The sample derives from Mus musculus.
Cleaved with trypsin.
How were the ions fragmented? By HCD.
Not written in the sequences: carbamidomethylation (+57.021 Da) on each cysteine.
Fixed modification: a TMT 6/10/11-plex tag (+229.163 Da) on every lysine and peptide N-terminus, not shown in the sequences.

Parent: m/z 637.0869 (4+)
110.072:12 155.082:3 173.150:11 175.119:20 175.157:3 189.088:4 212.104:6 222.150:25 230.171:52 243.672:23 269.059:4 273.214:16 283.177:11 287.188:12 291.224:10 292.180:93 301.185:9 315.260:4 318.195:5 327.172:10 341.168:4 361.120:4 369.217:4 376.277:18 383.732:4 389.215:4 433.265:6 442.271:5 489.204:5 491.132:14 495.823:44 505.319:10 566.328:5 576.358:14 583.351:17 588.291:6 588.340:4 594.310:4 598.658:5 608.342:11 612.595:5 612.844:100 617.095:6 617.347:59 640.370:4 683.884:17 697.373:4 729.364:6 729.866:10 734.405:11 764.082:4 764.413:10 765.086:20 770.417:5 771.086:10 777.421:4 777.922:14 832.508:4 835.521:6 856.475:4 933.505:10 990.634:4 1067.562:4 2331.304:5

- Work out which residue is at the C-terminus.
  Lysine (K).

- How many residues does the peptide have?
  The peptide has 19 residues.

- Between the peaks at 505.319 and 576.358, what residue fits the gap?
  That is a gap of 71.039, so it matches alanine (A) (residue mass 71.037).

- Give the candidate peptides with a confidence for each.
  GRAS(+79.97)PGGVSTSSSDGKAEK (99%)

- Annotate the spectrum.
  376.277: y1
505.319: y2
576.358: y3
990.634: y5
495.823: y5++
640.370: y8++
683.884: y9++
734.405: y10++
777.922: y11++
287.188: b1
222.150: b2++
341.168: b4++
588.340: y7-NH3++
583.351: b4-H3PO4
292.180: b4-H3PO4++
369.217: b6-H3PO4++
729.364: b14-H3PO4++
612.595: precursor-H3PO4++++
212.104: PGG internal
617.347: SDGK internal
230.171: cleaved tag
729.866: b14-H3PO4++ M+1

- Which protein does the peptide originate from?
  Atrophin-1 (Atn1, O35126), residues 31 to 49.

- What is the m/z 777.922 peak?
  Identity of m/z 777.922: y11++ - the last 11 residues (STSSSDGKAEK), charge 2+.